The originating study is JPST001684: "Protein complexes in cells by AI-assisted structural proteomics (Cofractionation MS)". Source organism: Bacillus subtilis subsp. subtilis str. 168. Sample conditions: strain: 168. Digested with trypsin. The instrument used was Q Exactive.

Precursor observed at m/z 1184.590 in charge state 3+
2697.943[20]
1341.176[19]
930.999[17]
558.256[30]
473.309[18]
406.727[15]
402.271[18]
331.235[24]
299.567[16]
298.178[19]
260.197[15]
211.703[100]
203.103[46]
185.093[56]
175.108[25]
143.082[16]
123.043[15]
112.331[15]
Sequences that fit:
* TTISENNLNFYM(+15.99)TAAAELLEDHDAVTVVAAAIK (prob. 0.60)
Precursor neutral mass: 3550.748 Da
Assigned peaks:
185.09 → b2-H2O
203.10 → b2
175.11 → a2
331.24 → y3
298.18 → b3-H2O
473.31 → y5
402.27 → y4
143.08 → AA internal
260.20 → y2